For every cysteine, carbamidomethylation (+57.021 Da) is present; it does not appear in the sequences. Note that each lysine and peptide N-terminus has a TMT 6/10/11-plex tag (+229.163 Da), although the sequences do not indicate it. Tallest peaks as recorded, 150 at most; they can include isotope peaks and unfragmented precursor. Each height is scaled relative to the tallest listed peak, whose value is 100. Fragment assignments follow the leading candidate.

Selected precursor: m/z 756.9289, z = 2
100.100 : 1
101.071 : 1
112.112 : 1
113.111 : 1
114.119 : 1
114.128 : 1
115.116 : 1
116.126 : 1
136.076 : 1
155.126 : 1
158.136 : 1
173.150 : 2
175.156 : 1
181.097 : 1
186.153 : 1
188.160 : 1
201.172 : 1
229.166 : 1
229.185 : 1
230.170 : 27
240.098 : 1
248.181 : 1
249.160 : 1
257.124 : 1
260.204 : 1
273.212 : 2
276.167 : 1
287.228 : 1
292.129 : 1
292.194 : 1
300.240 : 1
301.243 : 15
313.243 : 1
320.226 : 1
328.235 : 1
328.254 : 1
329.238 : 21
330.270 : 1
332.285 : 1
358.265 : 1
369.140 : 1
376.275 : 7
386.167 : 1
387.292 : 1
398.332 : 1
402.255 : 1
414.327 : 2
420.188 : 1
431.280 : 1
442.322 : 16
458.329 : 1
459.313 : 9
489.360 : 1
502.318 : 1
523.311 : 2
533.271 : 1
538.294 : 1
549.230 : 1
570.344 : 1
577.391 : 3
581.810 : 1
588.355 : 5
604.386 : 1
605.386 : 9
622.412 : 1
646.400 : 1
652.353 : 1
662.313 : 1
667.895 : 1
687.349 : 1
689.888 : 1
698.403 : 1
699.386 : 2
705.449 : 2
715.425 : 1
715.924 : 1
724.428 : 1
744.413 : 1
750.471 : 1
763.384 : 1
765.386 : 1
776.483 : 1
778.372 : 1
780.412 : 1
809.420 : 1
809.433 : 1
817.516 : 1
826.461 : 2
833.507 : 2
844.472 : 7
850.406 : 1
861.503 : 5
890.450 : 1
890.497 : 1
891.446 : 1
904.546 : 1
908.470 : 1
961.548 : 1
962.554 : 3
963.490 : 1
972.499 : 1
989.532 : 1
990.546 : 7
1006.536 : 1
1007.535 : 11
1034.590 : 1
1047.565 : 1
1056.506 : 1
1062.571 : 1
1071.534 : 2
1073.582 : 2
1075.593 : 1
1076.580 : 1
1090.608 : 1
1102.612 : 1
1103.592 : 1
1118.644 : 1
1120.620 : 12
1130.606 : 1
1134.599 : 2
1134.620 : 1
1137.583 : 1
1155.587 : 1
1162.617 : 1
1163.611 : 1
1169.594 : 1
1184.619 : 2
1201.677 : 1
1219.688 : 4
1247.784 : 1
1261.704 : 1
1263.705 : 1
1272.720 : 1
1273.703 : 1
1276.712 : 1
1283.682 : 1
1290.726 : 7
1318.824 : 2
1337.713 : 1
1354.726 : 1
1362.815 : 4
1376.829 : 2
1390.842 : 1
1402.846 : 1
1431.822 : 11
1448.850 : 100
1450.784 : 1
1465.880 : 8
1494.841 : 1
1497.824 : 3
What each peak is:
376.275 y1+ +K
523.311 y2+ +M[Oxidation]
652.353 y3+ +E
780.412 y4+ +Q
908.470 y5+ +Q
1071.534 y6+ +Y
1184.619 y7+ +L
329.238 b1+ +V
442.322 b2+ +L
605.386 b3+ +Y
861.503 b5+ +QQ
990.546 b6+ +E
1137.583 b7+ +M[Oxidation]
358.265 y1-H2O+
459.313 y2-CH4SO+
588.355 y3-CH4SO+
763.384 y4-NH3+
891.446 y5-NH3+
1007.535 y6-CH4SO+
1120.620 y7-CH4SO+
844.472 b5-NH3+
1073.582 b7-CH4SO+
301.243 a1+
414.327 a2+
577.391 a3+
833.507 a5+
962.554 a6+
386.167 internal QQE
420.188 internal YQQ
533.271 internal LYQQ
549.230 internal YQQE
101.071 Imm-Q
136.076 Imm-Y
230.170 intact tag
Likeliest peptide: VLYQQEM[Oxidation]K [99%]
Mods: oxidation on M7
Elemental formula: C62[13C]8H115N13[15N]2O19S
Mass error: +0.6 ppm
Bonds covered: 7 of 7
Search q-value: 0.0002
Protein: tRNA uridine 5-carboxymethylaminomethyl modification enzyme MnmG (mnmG, P64229)
Residues: 100-107
Neutral mass: 1511.843 Da
Order not fixed by the main ion series: none

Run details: The origin of the sample is Staphylococcus aureus. Recorded for this sample: tmt mix: ticagrelor doses and temperatures (2D thermal proteome profiling). The enzyme used for digestion was trypsin. MS/MS acquired on Q Exactive.